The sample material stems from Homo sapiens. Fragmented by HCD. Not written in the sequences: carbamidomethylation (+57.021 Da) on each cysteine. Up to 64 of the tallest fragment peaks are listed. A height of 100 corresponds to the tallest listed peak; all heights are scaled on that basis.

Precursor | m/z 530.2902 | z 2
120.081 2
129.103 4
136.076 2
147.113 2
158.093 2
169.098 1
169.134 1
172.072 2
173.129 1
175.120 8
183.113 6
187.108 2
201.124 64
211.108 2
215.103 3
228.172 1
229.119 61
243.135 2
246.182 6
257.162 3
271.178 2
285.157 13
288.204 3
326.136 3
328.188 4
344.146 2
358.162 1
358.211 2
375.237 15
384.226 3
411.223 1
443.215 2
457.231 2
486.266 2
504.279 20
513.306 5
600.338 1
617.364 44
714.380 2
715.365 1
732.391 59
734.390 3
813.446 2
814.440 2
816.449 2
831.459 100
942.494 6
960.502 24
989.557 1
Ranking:
#1 VEVDLESIR | confident
Molecular formula: C45H78N12O17
Monoisotopic mass: 1058.5608 Da
Precursor error: +4.8 ppm
Intensity explained: 88%
Backbone bonds with an ion: 8 of 8
Protein match: N-acetylgalactosaminyltransferase 7 (GALNT7, Q86SF2)
Location: 78-86
Protein's organism: Homo sapiens
Precursor neutral mass: 1058.566 Da
Stretches of unproven order: none
Annotation: 175.120 (y(1)), 288.204 (y(2)), 375.237 (y(3)), 504.279 (y(4)), 617.364 (y(5)), 732.391 (y(6)), 831.459 (y(7)), 960.502 (y(8)), 229.119 (b(2)), 328.188 (b(3)), 443.215 (b(4)), 158.093 (y(1)-NH3), 271.178 (y(2)-NH3), 358.211 (y(3)-NH3), 486.266 (y(4)-H2O), 600.338 (y(5)-NH3), 714.380 (y(6)-H2O), 715.365 (y(6)-NH3), 813.446 (y(7)-H2O), 814.440 (y(7)-NH3), 942.494 (y(8)-H2O), 211.108 (b(2)-H2O), 201.124 (a(2)), 187.108 (int. VD-CO), 215.103 (int. VD), 243.135 (int. LE), 326.136 (int. EVD-H2O), 344.146 (int. EVD), 358.162 (int. DLE), 457.231 (int. EVDL)